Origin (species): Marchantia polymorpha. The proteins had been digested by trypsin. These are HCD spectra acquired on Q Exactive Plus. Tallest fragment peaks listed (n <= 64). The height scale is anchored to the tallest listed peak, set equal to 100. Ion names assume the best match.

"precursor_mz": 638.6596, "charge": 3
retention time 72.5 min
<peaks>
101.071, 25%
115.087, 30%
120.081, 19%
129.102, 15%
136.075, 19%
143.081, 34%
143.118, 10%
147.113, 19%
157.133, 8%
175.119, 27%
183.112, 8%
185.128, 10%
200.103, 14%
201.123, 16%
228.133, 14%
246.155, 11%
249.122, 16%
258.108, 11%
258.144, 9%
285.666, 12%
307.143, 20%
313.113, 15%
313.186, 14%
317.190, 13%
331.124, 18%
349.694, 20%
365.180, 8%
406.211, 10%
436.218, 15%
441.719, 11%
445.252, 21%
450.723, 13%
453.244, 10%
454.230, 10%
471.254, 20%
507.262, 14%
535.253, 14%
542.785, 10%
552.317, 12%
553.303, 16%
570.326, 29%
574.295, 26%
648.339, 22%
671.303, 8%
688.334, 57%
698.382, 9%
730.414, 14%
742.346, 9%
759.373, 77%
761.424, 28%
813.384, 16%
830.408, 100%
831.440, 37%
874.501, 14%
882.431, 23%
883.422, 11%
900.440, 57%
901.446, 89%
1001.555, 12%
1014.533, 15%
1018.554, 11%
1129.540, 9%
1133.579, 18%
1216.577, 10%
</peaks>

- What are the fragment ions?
  175.119 -> y1 +R, 246.155 -> y2 +A, 317.190 -> y3 +A, 445.252 -> y4 +Q, 574.295 -> y5 +E, 688.334 -> y6 +N, 759.373 -> y7 +A, 830.408 -> y8 +A, 901.446 -> y9 +A, 1014.533 -> y10 +L, 1216.577 -> y12 +SD, 200.103 -> b2 +QA, 313.186 -> b3 +L, 471.254 -> b5 +SA, 570.326 -> b6 +V, 698.382 -> b7 +Q, 900.440 -> b9 +SD, 671.303 -> y6-17, 742.346 -> y7-17, 813.384 -> y8-17, 453.244 -> b5-18, 454.230 -> b5-17, 552.317 -> b6-18, 553.303 -> b6-17, 882.431 -> b9-18, 883.422 -> b9-17, 101.071 -> a1, 115.087 -> internal AA-28, 143.081 -> internal AA, 157.133 -> internal AL-28, 183.112 -> internal LS-18, 185.128 -> internal AL, 201.123 -> internal LS, 228.133 -> internal VQ, 258.108 -> internal EQ, 258.144 -> internal SAV, 313.113 -> internal QSD-18, 331.124 -> internal QSD

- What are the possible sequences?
  QALSAVQSDLAAANEQAAR
Probability correct: 99%

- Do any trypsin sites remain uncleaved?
  Missed sites: 0.